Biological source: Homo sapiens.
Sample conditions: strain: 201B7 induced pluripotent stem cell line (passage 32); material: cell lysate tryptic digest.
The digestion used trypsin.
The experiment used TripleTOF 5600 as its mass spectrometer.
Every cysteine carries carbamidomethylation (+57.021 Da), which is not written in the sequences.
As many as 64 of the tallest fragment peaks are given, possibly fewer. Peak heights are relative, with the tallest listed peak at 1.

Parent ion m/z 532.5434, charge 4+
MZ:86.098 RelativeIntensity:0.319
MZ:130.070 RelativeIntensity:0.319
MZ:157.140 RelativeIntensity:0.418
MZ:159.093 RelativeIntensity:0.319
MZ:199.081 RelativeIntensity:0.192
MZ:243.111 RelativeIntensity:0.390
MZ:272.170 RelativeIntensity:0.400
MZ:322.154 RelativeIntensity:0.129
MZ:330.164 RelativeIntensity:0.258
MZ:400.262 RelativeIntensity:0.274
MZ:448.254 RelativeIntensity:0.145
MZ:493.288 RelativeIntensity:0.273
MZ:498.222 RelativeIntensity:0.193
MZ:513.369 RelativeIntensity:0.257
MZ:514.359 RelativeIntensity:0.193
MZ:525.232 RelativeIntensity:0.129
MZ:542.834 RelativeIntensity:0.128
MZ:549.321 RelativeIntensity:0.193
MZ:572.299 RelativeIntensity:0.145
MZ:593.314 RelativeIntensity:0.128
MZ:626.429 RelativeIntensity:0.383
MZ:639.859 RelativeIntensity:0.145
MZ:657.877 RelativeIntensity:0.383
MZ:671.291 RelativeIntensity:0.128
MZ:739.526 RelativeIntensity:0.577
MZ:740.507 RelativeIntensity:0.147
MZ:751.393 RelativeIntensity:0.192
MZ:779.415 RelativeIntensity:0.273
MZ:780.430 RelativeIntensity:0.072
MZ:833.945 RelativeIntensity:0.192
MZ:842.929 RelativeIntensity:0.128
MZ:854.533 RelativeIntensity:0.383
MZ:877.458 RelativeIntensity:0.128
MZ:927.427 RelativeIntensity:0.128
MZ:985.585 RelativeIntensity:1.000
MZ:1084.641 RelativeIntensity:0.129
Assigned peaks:
985.59 y8
739.53 y6
272.17 y2
626.43 y5
657.88 y11++
854.53 y7
86.10 L/I immonium
159.09 W immonium
400.26 y3
493.29 y8++
330.16 int TEV
1084.64 y9
542.83 y9++
842.93 y14-NH3++
Potential peptides:
  AILQNSWTEVMDLILKPR [90%]
PTMs: none
Calculated mass: 2126.1558 Da
Share of listed intensity explained: 54%
Bond coverage: 8 of 17
Source protein: Pseudouridylate synthase 7 homolog (PUS7, Q96PZ0)
Protein positions: 393-410
Residues the ladder does not order: A1-W7, T8-E9, P17-R18